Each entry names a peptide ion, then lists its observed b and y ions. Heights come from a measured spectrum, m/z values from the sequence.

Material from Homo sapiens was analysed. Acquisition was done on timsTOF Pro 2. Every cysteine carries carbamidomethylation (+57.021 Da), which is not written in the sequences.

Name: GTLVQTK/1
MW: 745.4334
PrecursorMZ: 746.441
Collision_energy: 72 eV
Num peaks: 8
248.160 999 y2
272.160 858 b3
371.229 726 b4
376.219 848 y3
475.287 363 y4
499.287 484 b5
588.372 646 y5
600.335 373 b6

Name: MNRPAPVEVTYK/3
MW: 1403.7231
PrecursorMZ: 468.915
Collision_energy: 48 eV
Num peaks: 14
246.091 754 b2
310.176 940 y2
334.171 500 b6²⁺
402.192 578 b3
411.224 431 y3
418.232 852 y7²⁺
499.245 637 b4
510.292 392 y4
570.282 999 b5
639.335 744 y5
667.334 470 b6
738.403 568 y6
766.403 372 b7
895.445 176 b8

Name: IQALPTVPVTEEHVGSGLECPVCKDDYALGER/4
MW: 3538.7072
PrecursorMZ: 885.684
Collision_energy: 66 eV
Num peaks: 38
181.095 299 y3²⁺
242.150 717 b2
304.162 295 y2
313.187 999 b3
361.183 325 y3
426.271 232 b4
474.267 215 y4
545.304 236 y5
613.777 278 y10²⁺
663.311 211 y11²⁺
708.367 531 y6
708.380 325 b13²⁺
711.838 249 y12²⁺
723.440 266 b7
791.853 611 y13²⁺
823.394 223 y7
856.374 346 y14²⁺
938.421 312 y8
941.427 367 y16²⁺
1013.454 472 y18²⁺
1059.530 320 b20²⁺
1066.516 93 y9
1131.518 38 y20²⁺
1196.039 84 y21²⁺
1226.547 207 y10
1260.560 190 y22²⁺
1311.084 211 y23²⁺
1325.615 232 y11
1360.618 261 y24²⁺
1409.145 350 y25²⁺
1422.668 253 y12
1458.679 278 y26²⁺
1509.203 228 y27²⁺
1533.731 110 b28²⁺
1582.699 202 y13
1711.741 261 y14
1881.847 110 y16
1968.879 114 y17

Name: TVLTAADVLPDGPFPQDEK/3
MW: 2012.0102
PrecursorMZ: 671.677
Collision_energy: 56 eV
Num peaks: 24
201.123 194 b2
276.155 378 y2
314.207 234 b3
391.182 267 y3
415.255 178 b4
486.292 261 b5
519.241 145 y4
557.329 154 b6
565.262 206 y10²⁺
616.294 999 y5
672.356 384 b7
763.362 237 y6
764.370 157 y14²⁺
771.425 304 b8
860.415 301 y7
884.509 108 b9
917.436 298 y8
981.562 129 b10
1032.463 317 y9
1129.516 784 y10
1153.610 58 b12
1242.600 61 y11
1527.733 28 y14
1598.770 95 y15

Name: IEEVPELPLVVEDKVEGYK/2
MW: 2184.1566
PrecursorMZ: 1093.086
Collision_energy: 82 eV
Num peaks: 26
243.134 999 b2
310.176 207 y2
367.198 360 y3
372.177 387 b3
471.245 348 b4
496.240 632 y4
568.298 299 b5
595.309 180 y5
697.340 80 b6
723.404 184 y6
810.424 237 b7
838.430 237 y7
907.477 287 b8
967.473 165 y8
1020.561 341 b9
1066.542 249 y9
1165.610 80 y10
1278.694 191 y11
1347.741 126 b12
1375.747 432 y12
1488.831 207 y13
1617.873 149 y14
1714.926 218 y15
1813.995 96 y16
1818.974 264 b16
1943.037 38 y17

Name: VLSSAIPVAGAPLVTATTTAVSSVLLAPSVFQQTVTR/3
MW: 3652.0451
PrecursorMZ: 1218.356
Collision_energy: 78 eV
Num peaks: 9
300.192 999 b3
458.261 533 b5
571.345 146 b6
823.467 320 y15²⁺
879.468 360 y7
1162.621 879 y10
1233.659 533 y11
1346.743 426 y12
1459.827 480 y13

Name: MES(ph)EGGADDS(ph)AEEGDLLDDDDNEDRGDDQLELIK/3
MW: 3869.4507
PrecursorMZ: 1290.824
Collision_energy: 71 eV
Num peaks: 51
260.197 838 y2
261.090 808 b2
373.281 778 y3
428.089 389 b3
487.264 185 y8²⁺
502.324 610 y4
557.131 371 b4
593.825 365 y10²⁺
614.153 227 b5
615.408 353 y5
651.338 479 y11²⁺
715.860 921 y12²⁺
742.211 305 b7
743.466 838 y6
772.881 694 y13²⁺
830.395 586 y14²⁺
857.238 311 b8
858.493 347 y7
887.908 395 y15²⁺
945.422 425 y16²⁺
972.265 191 b9
1002.935 999 y17²⁺
1030.542 126 y9
1059.477 856 y18²⁺
1116.019 287 y19²⁺
1173.533 287 y20²⁺
1186.643 299 y10
1202.043 532 y21²⁺
1210.301 60 b11
1266.565 359 y22²⁺
1301.670 138 y11
1331.086 461 y23²⁺
1339.343 395 b12
1366.604 263 y24²⁺
1450.104 389 y25²⁺
1468.386 245 b13
1506.990 203 b27²⁺
1507.617 371 y26²⁺
1544.755 60 y13
1565.131 114 y27²⁺
1600.649 155 y28²⁺
1628.532 185 b29²⁺
1629.160 305 y29²⁺
1640.434 161 b15
1657.671 299 y30²⁺
1659.782 299 y14
1749.596 293 b31²⁺
1753.518 54 b16
1806.138 221 b32²⁺
1862.680 281 b33²⁺
1866.602 108 b17

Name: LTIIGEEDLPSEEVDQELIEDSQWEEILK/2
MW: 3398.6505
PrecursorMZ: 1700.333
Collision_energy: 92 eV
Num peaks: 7
328.223 999 b3
441.307 749 b4
627.371 657 b6
631.366 579 y5
984.525 579 b9
1147.563 473 y9
1768.849 683 b16